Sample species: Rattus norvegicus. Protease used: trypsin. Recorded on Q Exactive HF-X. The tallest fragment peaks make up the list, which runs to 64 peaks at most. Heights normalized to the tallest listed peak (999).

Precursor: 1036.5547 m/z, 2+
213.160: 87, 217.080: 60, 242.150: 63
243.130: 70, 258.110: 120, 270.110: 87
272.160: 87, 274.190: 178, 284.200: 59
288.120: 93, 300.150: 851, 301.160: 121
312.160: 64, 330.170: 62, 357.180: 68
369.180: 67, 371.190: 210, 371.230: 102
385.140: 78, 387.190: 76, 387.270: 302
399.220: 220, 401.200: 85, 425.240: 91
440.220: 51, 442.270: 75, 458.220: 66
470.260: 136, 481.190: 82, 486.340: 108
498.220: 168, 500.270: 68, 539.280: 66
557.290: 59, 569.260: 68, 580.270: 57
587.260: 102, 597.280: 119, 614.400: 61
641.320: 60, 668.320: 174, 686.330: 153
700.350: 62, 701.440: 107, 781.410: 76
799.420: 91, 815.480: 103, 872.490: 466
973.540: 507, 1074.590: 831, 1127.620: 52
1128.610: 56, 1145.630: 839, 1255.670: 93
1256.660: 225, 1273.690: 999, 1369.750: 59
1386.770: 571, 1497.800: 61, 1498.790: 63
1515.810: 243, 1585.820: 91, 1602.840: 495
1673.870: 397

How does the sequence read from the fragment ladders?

Precursor record: m/z 1036.5547 | charge 2+ | neutral mass 2071.095 Da.

The y-ion series, read from the C-terminus, with a start of 19.018 (water plus a proton):
y2 274.190: +255.172 = maybe R + V; order not shown
y3 387.270: +113.080 = L/I
y4 486.340: +99.070 = V
y5 614.400: +128.060 = Q
y6 701.440: +87.040 = S
y7 815.480: +114.040 = N
y8 872.490: +57.010 = G
y9 973.540: +101.050 = T
y10 1074.590: +101.050 = T
y11 1145.630: +71.040 = A
y12 1273.690: +128.060 = Q
y13 1386.770: +113.080 = L/I
y14 1515.810: +129.040 = E
y15 1602.840: +87.030 = S
y16 1673.870: +71.030 = A
Going from the last y ion to the whole peptide (MH+): 398.23 = a stretch of undetermined residues

Reading the b ions from the N-terminus, with a proton (1.007) as the start:
b(n) 300.150: +299.143 = a stretch of undetermined residues
b(n) 399.220: +99.070 = V
b(n) 470.260: +71.040 = A
b(n) 557.290: +87.030 = S
b(n) 686.330: +129.040 = E
b(n) 799.420: +113.090 = L/I

Partial sequence: [299.143]VASELQATTGNSQVL[255.172]. L = Leu or Ile.

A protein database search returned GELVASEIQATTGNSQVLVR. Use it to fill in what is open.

GEL accounts for the 299.143 gap (calc. 299.148).
VR accounts for the 255.172 gap (calc. 255.170).
The whole peptide comes to 2071.091 Da, against 2071.095 measured.

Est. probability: 99%
Peak annotations: internal LV 213.160; internal SE 217.080; internal IQ 242.150; internal ASE-18 270.110; a3 272.160; y2 274.190; internal ASE 288.120; b3 300.150; internal EIQ 371.190; a4 371.230; internal VASE 387.190; y3 387.270; b4 399.220; internal ASEI 401.200; b5 470.260; y4 486.340; b6-18 539.280; b6 557.290; y5 614.400; b7-18 668.320; b7 686.330; y6 701.440; b8-18 781.410; b8 799.420; y7 815.480; y8 872.490; y9 973.540; y10 1074.590; y11-18 1127.620; y11-17 1128.610; y11 1145.630; y12-18 1255.670; y12-17 1256.660; y12 1273.690; y13-17 1369.750; y13 1386.770; y14-18 1497.800; y14-17 1498.790; y14 1515.810; y15-17 1585.820; y15 1602.840; y16 1673.870